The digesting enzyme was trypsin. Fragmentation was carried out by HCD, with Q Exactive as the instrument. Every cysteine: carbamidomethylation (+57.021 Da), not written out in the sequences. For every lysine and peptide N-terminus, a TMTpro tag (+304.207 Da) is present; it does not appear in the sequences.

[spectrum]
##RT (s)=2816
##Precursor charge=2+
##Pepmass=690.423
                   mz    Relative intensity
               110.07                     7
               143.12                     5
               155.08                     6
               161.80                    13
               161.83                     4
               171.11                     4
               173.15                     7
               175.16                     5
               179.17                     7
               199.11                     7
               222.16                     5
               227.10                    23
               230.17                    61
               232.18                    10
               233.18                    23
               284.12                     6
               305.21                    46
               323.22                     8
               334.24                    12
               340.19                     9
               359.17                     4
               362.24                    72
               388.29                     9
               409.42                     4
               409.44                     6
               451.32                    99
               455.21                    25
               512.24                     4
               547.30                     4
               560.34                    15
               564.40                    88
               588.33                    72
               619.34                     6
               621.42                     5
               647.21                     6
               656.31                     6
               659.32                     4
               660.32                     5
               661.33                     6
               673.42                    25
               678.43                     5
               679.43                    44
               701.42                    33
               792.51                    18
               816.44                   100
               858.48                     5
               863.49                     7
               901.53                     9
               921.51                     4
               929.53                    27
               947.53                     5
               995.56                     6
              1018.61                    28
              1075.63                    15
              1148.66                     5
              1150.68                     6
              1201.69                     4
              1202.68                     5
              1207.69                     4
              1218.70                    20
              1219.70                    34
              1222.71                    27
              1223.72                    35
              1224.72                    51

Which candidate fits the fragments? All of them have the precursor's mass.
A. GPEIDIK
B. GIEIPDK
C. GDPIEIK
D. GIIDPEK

A, i.e. GPEIDIK.

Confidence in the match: very likely, 95%
Assignments:
ion	m/z
b5	816.44
y1	451.32
y2	564.40
b1	362.24
b3	588.33
tag ion	305.21
y3	679.43
b4	701.42
y6	1018.61
b6	929.53
a4	673.42
int(PEID)	455.21
int(PE)	227.10
y4	792.51
a3	560.34
a1	334.24
a6	901.53
int(PEI)	340.19
int(PE-CO)	199.11